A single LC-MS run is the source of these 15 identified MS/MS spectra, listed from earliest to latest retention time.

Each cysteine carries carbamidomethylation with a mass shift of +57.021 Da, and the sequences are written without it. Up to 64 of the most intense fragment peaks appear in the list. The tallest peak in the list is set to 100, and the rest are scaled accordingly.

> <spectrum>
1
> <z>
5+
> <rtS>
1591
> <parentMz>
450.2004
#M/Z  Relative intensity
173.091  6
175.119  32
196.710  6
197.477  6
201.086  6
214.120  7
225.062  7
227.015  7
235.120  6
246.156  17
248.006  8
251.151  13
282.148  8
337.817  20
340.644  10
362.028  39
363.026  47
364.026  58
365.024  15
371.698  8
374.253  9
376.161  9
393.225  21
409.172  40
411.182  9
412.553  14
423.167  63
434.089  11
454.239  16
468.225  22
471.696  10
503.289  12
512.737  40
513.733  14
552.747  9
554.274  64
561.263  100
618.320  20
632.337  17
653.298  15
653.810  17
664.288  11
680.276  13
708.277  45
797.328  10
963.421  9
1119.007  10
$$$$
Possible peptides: {"HLCCHHPPSPARDECFAR": "confident, 99%"}
Assigned peaks: 175.119 (y1), 235.120 (internal HP), 246.156 (y2), 251.151 (b2), 282.148 (internal PPS), 376.161 (b9^3+), 393.225 (y3), 411.182 (b3), 423.167 (b6^2+), 468.225 (y12^3+), 471.696 (b7^2+), 512.737 (y8^2+), 552.747 (y9-17^2+), 561.263 (y9^2+), 664.288 (y5-18), 680.276 (a5), 708.277 (b5), 797.328 (y6)

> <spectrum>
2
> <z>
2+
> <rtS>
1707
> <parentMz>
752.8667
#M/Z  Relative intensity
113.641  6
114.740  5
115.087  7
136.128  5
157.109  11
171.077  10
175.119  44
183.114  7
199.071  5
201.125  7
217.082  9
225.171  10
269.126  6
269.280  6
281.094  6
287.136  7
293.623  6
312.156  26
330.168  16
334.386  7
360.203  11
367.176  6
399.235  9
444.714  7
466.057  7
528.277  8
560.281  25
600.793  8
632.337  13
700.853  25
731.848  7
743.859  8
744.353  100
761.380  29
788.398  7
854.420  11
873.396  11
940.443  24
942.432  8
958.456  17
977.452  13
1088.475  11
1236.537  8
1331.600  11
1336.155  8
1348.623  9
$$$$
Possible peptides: {"RLEETDESQLER": "confident, 99%"}
Assigned peaks: 157.109 (y1-18), 175.119 (y1), 199.071 (internal TD-18), 217.082 (internal TD), 287.136 (y2-17), 399.235 (b3), 528.277 (b4), 632.337 (y5), 743.859 (precursor-18^2+), 744.353 (b6), 761.380 (y6), 873.396 (b7), 977.452 (y8), 1331.600 (y11-17), 1348.623 (y11)

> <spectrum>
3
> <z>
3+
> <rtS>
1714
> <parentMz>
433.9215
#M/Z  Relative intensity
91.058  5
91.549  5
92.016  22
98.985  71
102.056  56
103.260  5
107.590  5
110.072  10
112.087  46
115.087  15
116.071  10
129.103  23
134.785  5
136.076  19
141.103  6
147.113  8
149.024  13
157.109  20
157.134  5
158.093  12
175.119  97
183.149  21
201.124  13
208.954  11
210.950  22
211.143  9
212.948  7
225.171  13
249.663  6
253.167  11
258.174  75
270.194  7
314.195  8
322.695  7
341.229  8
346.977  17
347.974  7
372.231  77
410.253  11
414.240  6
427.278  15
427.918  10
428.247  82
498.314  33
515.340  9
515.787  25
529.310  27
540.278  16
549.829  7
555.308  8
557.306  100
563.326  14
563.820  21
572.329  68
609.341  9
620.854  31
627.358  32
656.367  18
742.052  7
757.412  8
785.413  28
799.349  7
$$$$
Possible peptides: {"RLASEVEALRR": "confident, 99%"}
Assigned peaks: 102.056 (imm E), 112.087 (imm R-17), 157.109 (y1-18), 158.093 (y1-17), 175.119 (y1), 249.663 (y4-17^2+), 253.167 (b2-17), 258.174 (y4^2+), 270.194 (b2), 314.195 (y2-17), 322.695 (y5^2+), 341.229 (b3), 372.231 (y6^2+), 410.253 (b4-18), 427.278 (y3-17), 427.918 (precursor-18^3+), 428.247 (precursor-17^3+), 498.314 (y4-17), 515.340 (y4), 515.787 (y9^2+), 529.310 (a5), 540.278 (b5-17), 557.306 (b5), 563.326 (b10^2+), 563.820 (y10-17^2+), 572.329 (y10^2+), 627.358 (y5-17), 656.367 (b6), 785.413 (b7)

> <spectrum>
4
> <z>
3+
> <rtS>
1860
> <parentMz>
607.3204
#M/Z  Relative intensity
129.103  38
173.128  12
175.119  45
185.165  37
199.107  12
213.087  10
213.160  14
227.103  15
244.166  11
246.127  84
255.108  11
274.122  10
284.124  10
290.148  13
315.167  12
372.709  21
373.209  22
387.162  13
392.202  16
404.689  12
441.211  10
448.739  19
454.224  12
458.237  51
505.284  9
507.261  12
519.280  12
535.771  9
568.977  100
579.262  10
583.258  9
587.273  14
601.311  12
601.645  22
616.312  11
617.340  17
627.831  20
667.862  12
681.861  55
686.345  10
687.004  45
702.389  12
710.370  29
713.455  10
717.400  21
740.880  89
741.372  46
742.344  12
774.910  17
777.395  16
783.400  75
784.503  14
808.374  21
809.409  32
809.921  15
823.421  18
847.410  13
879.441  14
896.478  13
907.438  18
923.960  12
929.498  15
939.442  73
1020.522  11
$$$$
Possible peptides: {"DRDGRPQVLPVEGPER": "confident, 99%"}
Assigned peaks: 175.119 (y1), 255.108 (b2-17), 284.124 (internal EGP), 387.162 (b3), 392.202 (y7^2+), 404.689 (b7-17^2+), 441.211 (y4-17), 448.739 (y8^2+), 454.224 (b8-17^2+), 458.237 (y4), 519.280 (b9^2+), 568.977 (y15^3+), 583.258 (b5-17), 587.273 (y5), 601.311 (precursor-18^3+), 601.645 (precursor-17^3+), 617.340 (b11^2+), 681.861 (b12^2+), 686.345 (y6), 710.370 (b13^2+), 717.400 (y13^2+), 774.910 (y14^2+), 783.400 (y7), 808.374 (b7-17), 823.421 (b15^2+), 896.478 (y8), 907.438 (b8-17), 1020.522 (b9-17)

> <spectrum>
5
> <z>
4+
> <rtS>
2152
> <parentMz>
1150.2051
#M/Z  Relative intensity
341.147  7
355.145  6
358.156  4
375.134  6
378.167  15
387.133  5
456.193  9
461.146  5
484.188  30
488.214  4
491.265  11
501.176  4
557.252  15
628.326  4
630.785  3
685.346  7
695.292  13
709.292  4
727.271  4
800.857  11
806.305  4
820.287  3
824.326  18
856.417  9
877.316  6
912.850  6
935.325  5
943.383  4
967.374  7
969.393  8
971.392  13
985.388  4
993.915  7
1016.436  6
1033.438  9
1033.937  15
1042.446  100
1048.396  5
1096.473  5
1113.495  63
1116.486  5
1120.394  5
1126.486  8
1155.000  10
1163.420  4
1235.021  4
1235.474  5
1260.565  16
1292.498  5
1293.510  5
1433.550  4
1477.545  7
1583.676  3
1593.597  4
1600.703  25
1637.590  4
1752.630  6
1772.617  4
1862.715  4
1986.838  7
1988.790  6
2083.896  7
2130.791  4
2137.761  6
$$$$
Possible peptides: {"DYVCDGQEDCRDGSDELDCGPAPPCEPNEFPCGNGHCALK": "fairly confident, 90%"}
Assigned peaks: 341.147 (internal EPN), 355.145 (internal PPC), 375.134 (internal VCD), 378.167 (b3), 387.133 (internal PCE), 461.146 (internal CDGQ), 484.188 (internal PPCE), 488.214 (internal PNEF), 491.265 (y4), 501.176 (internal CEPN), 557.252 (y10^2+), 628.326 (y5), 630.785 (y11^2+), 685.346 (y6), 727.271 (internal PCEPNE), 800.857 (y14^2+), 820.287 (b7-18), 856.417 (y8), 993.915 (y17^2+), 1016.436 (y9), 1033.438 (y18-18^2+), 1033.937 (y18-17^2+), 1042.446 (y18^2+), 1096.473 (y10-17), 1113.495 (y10), 1126.486 (y20^2+), 1155.000 (y21^2+), 1235.021 (y22^2+), 1260.565 (y11), 1583.676 (y14-17), 1600.703 (y14), 1772.617 (b15), 1986.838 (y17), 2083.896 (y18)

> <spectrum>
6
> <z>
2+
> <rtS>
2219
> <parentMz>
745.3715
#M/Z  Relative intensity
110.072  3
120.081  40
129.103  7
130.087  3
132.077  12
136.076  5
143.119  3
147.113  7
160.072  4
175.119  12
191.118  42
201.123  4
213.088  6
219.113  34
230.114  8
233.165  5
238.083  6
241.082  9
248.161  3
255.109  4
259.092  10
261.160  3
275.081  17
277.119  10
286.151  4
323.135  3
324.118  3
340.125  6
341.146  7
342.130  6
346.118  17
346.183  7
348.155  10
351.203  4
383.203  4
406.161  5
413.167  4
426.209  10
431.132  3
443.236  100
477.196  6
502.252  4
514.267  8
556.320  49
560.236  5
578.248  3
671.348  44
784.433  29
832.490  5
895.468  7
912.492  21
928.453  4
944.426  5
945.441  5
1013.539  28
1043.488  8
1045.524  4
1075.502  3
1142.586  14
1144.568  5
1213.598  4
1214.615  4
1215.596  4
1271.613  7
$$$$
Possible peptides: {"AFEETQIDIPGGGR": "confident, 99%"}
Assigned peaks: 120.081 (imm F), 175.119 (y1), 191.118 (a2), 219.113 (b2), 230.114 (internal TQ), 241.082 (internal EE-18), 259.092 (internal EE), 277.119 (internal FE), 346.183 (y4), 348.155 (b3), 406.161 (internal FEE), 426.209 (y5-17), 443.236 (y5), 477.196 (b4), 556.320 (y6), 560.236 (b5-18), 578.248 (b5), 671.348 (y7), 784.433 (y8), 895.468 (y9-17), 912.492 (y9), 1013.539 (y10), 1142.586 (y11), 1144.568 (b10), 1271.613 (y12)

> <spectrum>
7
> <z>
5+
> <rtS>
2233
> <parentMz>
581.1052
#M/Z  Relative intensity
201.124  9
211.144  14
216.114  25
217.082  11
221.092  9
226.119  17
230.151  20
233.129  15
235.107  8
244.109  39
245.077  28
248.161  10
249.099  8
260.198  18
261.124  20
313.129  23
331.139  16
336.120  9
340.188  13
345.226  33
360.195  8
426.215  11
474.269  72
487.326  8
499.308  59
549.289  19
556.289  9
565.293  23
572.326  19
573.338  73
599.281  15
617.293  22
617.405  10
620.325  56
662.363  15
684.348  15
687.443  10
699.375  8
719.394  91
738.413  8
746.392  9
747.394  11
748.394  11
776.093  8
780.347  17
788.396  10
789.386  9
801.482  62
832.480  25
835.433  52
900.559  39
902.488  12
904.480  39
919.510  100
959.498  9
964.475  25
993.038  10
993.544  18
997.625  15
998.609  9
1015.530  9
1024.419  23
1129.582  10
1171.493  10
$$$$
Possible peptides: {"GYDEIPLEPTDKTEILKDGNHLYLK": "fairly confident, 90%"}
Assigned peaks: 221.092 (b2), 260.198 (y2), 336.120 (b3), 662.363 (y17^3+), 789.386 (b21^3+), 959.498 (y8), 993.038 (y17^2+), 993.544 (y17^2+ isotope)
Likely interfering peptide: NKDTGTYEDFVEGLR (3+), giving 345.226 (y3), 474.269 (y4), 573.338 (y5), 617.293 (b6), 835.433 (y7), 964.475 (y8), 1024.419 (b9), 1171.493 (b10)

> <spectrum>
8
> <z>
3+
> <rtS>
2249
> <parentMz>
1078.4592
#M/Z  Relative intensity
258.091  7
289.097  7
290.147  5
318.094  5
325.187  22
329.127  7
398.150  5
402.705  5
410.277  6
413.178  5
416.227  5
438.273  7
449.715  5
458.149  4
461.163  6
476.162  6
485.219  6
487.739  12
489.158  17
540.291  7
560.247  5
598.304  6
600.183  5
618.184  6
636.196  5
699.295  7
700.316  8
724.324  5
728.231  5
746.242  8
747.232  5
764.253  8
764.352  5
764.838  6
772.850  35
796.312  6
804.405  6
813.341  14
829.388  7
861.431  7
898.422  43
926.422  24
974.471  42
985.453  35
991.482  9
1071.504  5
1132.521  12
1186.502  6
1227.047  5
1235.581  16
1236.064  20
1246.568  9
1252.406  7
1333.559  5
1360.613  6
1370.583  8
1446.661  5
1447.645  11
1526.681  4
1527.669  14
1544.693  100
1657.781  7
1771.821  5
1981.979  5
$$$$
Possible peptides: {"GTSDDCQPCACPLNIPSNNFSPTCHLDR": "confident, 99%"}
Assigned peaks: 258.091 (internal PC), 289.097 (internal CQ), 290.147 (y2), 318.094 (internal SDD), 325.187 (internal PLN), 329.127 (internal PCA), 413.178 (internal PSNN), 438.273 (internal PLNI), 449.715 (y7^2+), 458.149 (b5-18), 476.162 (b5), 485.219 (internal CPLN), 489.158 (internal PCAC), 540.291 (y4), 560.247 (internal PSNNF), 618.184 (b6-18), 636.196 (b6), 699.295 (internal PCACPL), 700.316 (y5), 724.324 (y12^2+), 746.242 (b7-18), 747.232 (b7-17), 764.253 (b7), 772.850 (y13^2+), 829.388 (y14^2+), 898.422 (y7), 985.453 (y8), 991.482 (y17^2+), 1071.504 (y18^2+), 1132.521 (y9), 1227.047 (y21-17^2+), 1246.568 (y10), 1252.406 (b11), 1360.613 (y11), 1447.645 (y12), 1526.681 (y13-18), 1527.669 (y13-17), 1544.693 (y13), 1657.781 (y14), 1771.821 (y15)

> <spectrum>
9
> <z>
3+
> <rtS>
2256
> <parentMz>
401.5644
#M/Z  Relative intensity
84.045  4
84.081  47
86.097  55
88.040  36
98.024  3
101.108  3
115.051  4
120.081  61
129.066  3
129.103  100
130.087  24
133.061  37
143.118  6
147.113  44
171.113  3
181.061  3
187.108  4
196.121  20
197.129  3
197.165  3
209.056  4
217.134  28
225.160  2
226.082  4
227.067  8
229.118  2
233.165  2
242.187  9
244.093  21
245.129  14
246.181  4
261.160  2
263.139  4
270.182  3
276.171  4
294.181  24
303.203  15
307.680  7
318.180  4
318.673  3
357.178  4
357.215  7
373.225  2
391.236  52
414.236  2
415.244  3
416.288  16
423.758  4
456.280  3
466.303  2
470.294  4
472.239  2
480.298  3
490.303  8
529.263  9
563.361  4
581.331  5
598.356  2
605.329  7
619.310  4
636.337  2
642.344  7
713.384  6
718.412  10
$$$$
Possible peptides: {"DQLKIDVPFK": "confident, 99%"}
Assigned peaks: 84.045 (imm Q-17), 84.081 (imm K-17), 86.097 (imm L/I), 88.040 (a1), 101.108 (imm K), 120.081 (imm F), 129.103 (y1-18), 130.087 (y1-17), 147.113 (y1), 196.121 (y3^2+), 197.129 (internal VP), 217.134 (internal PF-28), 226.082 (b2-18), 227.067 (b2-17), 229.118 (internal ID), 242.187 (internal LK), 244.093 (b2), 245.129 (internal PF), 276.171 (y2-18), 294.181 (y2), 357.178 (b3), 357.215 (internal KID), 373.225 (y3-18), 391.236 (y3), 415.244 (y7-17^2+), 423.758 (y7^2+), 456.280 (internal KIDV), 480.298 (y8^2+), 490.303 (y4), 581.331 (b5-17), 598.356 (b5), 605.329 (y5), 713.384 (b6), 718.412 (y6)

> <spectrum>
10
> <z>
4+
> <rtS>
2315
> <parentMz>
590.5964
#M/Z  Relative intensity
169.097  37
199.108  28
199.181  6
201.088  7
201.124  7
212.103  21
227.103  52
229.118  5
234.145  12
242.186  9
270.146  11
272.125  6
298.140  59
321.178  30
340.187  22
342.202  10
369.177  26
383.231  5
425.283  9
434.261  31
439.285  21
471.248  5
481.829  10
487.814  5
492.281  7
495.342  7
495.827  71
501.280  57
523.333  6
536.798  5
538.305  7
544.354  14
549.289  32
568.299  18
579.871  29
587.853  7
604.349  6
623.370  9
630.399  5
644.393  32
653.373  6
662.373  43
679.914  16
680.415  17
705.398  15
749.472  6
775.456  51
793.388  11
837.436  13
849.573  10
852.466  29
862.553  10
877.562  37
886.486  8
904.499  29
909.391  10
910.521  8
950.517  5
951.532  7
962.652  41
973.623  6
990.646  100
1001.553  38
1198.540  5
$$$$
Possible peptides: {"KPLRPTALIPAEAPEIIDISSK": "confident, 99%"}
Assigned peaks: 169.097 (internal PA), 199.108 (internal PT), 201.088 (internal AE), 201.124 (internal IS), 227.103 (internal PE), 229.118 (internal ID), 234.145 (y2), 270.146 (internal PTA), 272.125 (internal AEA), 298.140 (internal PAE), 321.178 (y3), 340.187 (internal PEI), 342.202 (internal IID), 369.177 (internal PAEA), 383.231 (internal PTAL), 434.261 (y4), 439.285 (b8^2+), 471.248 (internal EIID), 495.342 (b4), 495.827 (b9^2+), 501.280 (y9^2+), 536.798 (y10^2+), 544.354 (b10^2+), 549.289 (y5), 568.299 (internal PEIID), 579.871 (b11^2+), 644.393 (b12^2+), 662.373 (y6), 679.914 (b13^2+), 680.415 (b13^2+ isotope), 775.456 (y7), 849.573 (a8), 877.562 (b8), 886.486 (y8-18), 904.499 (y8), 962.652 (a9), 973.623 (b9-17), 990.646 (b9), 1001.553 (y9)
Likely interfering peptide: GTAVFTCILAK (2+), giving 604.349 (y5), 705.398 (y6), 852.466 (y7), 951.532 (y8)

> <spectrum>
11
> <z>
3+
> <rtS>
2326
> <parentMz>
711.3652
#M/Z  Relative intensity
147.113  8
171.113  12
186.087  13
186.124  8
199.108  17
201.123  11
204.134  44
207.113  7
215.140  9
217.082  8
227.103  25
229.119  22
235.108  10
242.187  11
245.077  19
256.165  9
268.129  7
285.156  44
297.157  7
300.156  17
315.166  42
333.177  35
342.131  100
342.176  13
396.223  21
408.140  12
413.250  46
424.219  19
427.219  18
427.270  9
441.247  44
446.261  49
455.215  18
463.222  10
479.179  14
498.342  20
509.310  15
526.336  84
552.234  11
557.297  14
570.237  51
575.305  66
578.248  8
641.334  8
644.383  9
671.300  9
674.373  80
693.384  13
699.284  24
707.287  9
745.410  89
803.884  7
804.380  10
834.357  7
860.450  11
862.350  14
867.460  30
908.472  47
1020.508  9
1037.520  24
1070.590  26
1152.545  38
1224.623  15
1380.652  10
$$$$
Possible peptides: {"IKNAVPEDIDEYAVEIEGK": "confident, 99%"}
Assigned peaks: 147.113 (y1), 171.113 (internal AV), 186.087 (internal NA), 186.124 (y2-18), 199.108 (internal PE-28), 201.123 (internal DI-28), 204.134 (y2), 207.113 (internal YA-28), 217.082 (internal ED-28), 227.103 (internal PE), 229.119 (internal DI), 235.108 (internal YA), 242.187 (b2), 245.077 (internal ED), 285.156 (internal NAV), 300.156 (internal AVE), 315.166 (y3-18), 333.177 (y3), 342.131 (internal PED), 408.140 (internal DEY), 413.250 (internal KNAV), 427.270 (b4), 446.261 (y4), 455.215 (internal PEDI), 463.222 (internal EYAV), 479.179 (internal DEYA), 498.342 (a5), 509.310 (b5-17), 526.336 (b5), 557.297 (y5-18), 575.305 (y5), 674.373 (y6), 699.284 (internal PEDIDE), 745.410 (y7), 803.884 (y14^2+), 804.380 (y14^2+ isotope), 867.460 (b8), 908.472 (y8), 1037.520 (y9), 1152.545 (y10), 1224.623 (b11), 1380.652 (y12)

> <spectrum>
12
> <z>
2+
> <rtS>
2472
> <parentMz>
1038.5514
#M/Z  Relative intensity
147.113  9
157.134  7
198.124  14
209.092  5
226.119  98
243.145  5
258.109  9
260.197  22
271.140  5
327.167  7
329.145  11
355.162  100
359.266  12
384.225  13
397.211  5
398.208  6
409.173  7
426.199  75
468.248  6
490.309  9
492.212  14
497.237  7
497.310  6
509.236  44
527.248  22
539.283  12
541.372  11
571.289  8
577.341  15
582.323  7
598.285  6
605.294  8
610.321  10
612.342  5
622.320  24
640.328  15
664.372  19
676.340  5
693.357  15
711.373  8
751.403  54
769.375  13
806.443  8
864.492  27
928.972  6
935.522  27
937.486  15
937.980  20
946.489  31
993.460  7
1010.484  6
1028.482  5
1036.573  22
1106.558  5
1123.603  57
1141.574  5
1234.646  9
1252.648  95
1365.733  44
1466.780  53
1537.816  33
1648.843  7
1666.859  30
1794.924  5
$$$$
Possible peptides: {"ALPQEATIESTAISSSMVIK": "confident, 99%"}
Assigned peaks: 147.113 (y1), 157.134 (a2), 198.124 (internal PQ-28), 226.119 (internal PQ), 258.109 (internal QE), 260.197 (y2), 329.145 (internal QEA), 355.162 (internal PQE), 359.266 (y3), 426.199 (internal PQEA), 468.248 (internal LPQE), 490.309 (y4), 527.248 (internal PQEAT), 539.283 (b5), 577.341 (y5), 582.323 (a6), 610.321 (b6), 640.328 (internal PQEATI), 664.372 (y6), 693.357 (b7-18), 711.373 (b7), 751.403 (y7), 806.443 (b8-18), 864.492 (y8), 935.522 (y9), 937.486 (y18-18^2+), 937.980 (y18-17^2+), 946.489 (y18^2+), 1036.573 (y10), 1123.603 (y11), 1141.574 (b11), 1234.646 (y12-18), 1252.648 (y12), 1365.733 (y13), 1466.780 (y14), 1537.816 (y15), 1648.843 (y16-18), 1666.859 (y16), 1794.924 (y17)

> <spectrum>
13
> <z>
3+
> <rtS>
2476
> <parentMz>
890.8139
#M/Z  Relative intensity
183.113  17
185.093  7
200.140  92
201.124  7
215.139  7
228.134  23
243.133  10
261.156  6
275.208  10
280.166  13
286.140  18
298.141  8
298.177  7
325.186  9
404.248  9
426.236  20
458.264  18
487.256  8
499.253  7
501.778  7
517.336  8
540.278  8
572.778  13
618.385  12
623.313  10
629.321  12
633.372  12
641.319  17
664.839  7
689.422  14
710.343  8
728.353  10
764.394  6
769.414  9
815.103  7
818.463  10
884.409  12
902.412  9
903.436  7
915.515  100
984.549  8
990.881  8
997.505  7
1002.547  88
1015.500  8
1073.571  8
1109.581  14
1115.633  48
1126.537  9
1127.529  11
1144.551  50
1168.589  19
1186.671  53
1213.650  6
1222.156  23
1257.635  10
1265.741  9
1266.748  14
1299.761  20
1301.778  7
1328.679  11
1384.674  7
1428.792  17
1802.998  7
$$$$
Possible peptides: {"NLPSLQNTSSSLEIALSPEATLEKK": "confident, 99%"}
Assigned peaks: 183.113 (internal SL-18), 185.093 (internal PS), 200.140 (a2), 201.124 (internal SL), 215.139 (internal TL), 228.134 (b2), 243.133 (internal LE), 275.208 (y2), 280.166 (internal LPS-18), 298.141 (internal PEA), 298.177 (internal LPS), 325.186 (b3), 404.248 (y3), 426.236 (internal PSLQ), 458.264 (y8^2+), 501.778 (y9^2+), 517.336 (y4), 540.278 (internal PSLQN), 618.385 (y5), 641.319 (internal PEATLE), 689.422 (y6), 815.103 (y23^3+), 818.463 (y7), 915.515 (y8), 984.549 (y9-18), 1002.547 (y9), 1073.571 (y20^2+), 1115.633 (y10), 1186.671 (y11), 1213.650 (y23-17^2+), 1222.156 (y23^2+), 1299.761 (y12), 1428.792 (y13), 1802.998 (y17)

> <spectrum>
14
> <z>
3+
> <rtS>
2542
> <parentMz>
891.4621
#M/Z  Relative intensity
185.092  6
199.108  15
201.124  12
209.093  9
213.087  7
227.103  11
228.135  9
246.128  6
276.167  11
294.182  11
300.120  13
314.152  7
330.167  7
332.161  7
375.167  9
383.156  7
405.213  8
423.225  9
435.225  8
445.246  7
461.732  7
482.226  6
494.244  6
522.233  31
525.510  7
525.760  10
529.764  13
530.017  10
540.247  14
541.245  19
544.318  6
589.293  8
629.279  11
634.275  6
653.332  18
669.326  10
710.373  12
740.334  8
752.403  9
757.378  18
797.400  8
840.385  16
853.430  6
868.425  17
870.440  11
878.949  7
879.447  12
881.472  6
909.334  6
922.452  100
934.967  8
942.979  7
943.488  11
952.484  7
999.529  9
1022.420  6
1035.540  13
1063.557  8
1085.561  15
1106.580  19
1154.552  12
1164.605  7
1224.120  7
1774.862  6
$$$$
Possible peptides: {"EPPSFLVKPEWQQAIPDSTVEFK": "fairly confident, 90%"}
Assigned peaks: 199.108 (a2), 209.093 (b2-18), 227.103 (b2), 294.182 (y2), 300.120 (internal PDS), 314.152 (internal PSF-18), 330.167 (internal TVE), 332.161 (internal PSF), 405.213 (y3-18), 423.225 (y3), 445.246 (internal PSFL), 461.732 (y8^2+), 540.247 (b5-18), 541.245 (internal PEWQ), 544.318 (internal PSFLV), 629.279 (internal PDSTVE), 653.332 (b6-18), 710.373 (y6), 740.334 (internal PEWQQA), 752.403 (b7-18), 881.472 (b8-17), 922.452 (y8), 942.979 (y16-18^2+), 943.488 (y16-18^2+ isotope), 1035.540 (y9), 1106.580 (y10), 1774.862 (y15)

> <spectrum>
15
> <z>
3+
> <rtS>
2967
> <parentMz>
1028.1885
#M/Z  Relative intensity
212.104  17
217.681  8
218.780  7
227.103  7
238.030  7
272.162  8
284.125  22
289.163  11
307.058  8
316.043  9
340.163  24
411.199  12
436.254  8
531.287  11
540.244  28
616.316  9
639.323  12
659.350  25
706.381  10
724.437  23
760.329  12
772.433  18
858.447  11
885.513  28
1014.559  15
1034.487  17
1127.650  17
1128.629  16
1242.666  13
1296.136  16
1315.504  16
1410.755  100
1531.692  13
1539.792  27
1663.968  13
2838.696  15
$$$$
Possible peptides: {"VMSEMLTELVPNQAEPADLELLQELNR": "fairly confident, 90%"}
Assigned peaks: 212.104 (internal PN), 227.103 (internal EP), 284.125 (internal PAD), 289.163 (y2), 340.163 (internal PNQ), 411.199 (internal PNQA), 531.287 (y4), 540.244 (internal PNQAE), 659.350 (y5), 772.433 (y6), 885.513 (y7), 1014.559 (y8), 1034.487 (b9), 1127.650 (y9), 1242.666 (y10), 1410.755 (y12), 1539.792 (y13)

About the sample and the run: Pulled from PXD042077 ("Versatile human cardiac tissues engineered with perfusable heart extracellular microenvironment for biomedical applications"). The sample comes from Sus scrofa domesticus. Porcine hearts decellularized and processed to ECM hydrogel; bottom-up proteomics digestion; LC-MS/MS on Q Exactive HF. The sample: material: decellularized heart extracellular matrix hydrogel. Proteolytic enzyme: trypsin. Setup: Q Exactive HF, HCD.